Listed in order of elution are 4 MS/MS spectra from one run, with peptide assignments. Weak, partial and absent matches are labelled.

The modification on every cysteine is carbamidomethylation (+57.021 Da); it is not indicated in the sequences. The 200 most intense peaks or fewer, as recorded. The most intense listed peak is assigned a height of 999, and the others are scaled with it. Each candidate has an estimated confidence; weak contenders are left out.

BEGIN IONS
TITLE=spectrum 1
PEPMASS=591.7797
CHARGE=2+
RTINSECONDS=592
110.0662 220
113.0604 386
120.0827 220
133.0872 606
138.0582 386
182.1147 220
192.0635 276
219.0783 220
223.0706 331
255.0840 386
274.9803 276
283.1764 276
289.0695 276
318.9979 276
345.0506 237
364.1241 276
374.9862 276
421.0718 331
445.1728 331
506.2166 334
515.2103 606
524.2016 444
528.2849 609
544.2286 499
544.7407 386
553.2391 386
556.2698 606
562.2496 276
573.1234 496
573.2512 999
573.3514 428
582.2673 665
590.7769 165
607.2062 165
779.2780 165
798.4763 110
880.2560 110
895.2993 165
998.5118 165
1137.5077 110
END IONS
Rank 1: no reliable match

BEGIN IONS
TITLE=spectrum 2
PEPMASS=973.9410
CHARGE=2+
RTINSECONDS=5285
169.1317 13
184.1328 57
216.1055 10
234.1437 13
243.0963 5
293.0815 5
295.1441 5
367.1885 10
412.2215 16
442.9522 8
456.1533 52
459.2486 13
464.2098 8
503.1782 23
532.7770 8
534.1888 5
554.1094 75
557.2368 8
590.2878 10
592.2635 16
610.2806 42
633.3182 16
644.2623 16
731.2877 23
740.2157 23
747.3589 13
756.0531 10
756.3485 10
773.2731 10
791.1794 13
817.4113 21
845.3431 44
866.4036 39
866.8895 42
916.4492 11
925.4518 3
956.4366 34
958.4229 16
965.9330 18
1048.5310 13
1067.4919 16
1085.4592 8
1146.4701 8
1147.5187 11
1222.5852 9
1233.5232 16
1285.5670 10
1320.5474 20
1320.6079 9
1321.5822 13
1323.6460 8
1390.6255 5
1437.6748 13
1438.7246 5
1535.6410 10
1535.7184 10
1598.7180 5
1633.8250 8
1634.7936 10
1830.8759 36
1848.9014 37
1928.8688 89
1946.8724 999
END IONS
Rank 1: QSPVNTSSSTLNSSGS[+79.9663]VSK, 0.70 / QSPVNTSSSTLNSS[+79.9663]GSVSK, 0.20 / QSPVNTSSSTLNSSGSVS[+79.9663]K, 0.05
Positional isomers that this scan does not fully resolve.
Peak identities for the leading candidate: 234.1437 is y2; 295.1441 is b3-H2O; 412.2215 is b4; 459.2486 is y5-H3PO4; 557.2368 is y5; 610.2806 is b6-NH3; 633.3182 is y7-H3PO4; 644.2623 is y6; 731.2877 is y7; 747.3589 is y8-H3PO4; 817.4113 is y17-H3PO4^2; 845.3431 is y8; 866.4036 is y17^2; 958.4229 is y9; 1048.5310 is y11-H3PO4; 1222.5852 is y13-H3PO4; 1233.5232 is y12; 1320.5474 is y13; 1323.6460 is y14-H3PO4; 1390.6255 is b14; 1437.6748 is y15-H3PO4; 1535.6410 is y15; 1633.8250 is y17-H3PO4; 1946.8724 is parent

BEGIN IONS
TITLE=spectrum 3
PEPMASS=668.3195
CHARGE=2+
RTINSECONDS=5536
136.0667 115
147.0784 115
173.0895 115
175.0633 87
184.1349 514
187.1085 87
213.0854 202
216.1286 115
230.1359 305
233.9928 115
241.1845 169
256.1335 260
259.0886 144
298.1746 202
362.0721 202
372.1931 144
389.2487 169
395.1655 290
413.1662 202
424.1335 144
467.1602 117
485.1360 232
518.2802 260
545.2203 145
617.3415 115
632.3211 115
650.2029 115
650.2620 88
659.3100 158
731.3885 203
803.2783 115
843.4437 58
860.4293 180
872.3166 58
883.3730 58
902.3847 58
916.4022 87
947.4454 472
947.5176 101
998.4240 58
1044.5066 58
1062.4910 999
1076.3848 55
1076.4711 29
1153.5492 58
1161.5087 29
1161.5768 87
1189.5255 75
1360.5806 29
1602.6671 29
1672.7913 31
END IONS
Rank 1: SSVDSENVEEIK, 0.90
Peak identities: 147.0784 is a2; 256.1335 is b3-H2O; 518.2802 is y4; 617.3415 is y5; 659.3100 is parent-H2O^2; 731.3885 is y6; 860.4293 is y7; 1062.4910 is y9; 1161.5768 is y10; 1189.5255 is b11

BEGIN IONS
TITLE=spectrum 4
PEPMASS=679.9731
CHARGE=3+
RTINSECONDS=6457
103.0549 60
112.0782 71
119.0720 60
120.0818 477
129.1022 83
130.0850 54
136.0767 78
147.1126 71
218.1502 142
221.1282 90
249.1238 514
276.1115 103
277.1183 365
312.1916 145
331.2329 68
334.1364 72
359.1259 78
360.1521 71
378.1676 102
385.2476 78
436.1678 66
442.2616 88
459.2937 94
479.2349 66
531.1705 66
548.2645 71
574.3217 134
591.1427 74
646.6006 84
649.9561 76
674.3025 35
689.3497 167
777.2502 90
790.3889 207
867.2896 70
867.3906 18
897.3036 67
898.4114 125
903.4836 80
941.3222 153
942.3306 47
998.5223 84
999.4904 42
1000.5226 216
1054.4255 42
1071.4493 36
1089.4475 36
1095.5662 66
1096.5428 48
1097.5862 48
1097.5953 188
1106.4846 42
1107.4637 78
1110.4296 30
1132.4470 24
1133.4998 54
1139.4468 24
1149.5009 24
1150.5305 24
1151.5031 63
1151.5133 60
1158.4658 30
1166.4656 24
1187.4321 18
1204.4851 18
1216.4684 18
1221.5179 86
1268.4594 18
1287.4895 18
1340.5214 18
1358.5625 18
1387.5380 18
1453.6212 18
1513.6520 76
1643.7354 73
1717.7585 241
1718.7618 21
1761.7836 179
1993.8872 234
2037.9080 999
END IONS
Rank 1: no reliable match

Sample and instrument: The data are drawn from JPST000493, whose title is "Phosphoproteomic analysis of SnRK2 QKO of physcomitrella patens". Protein cleavage by trypsin. Spectrometer: TripleTOF 5600.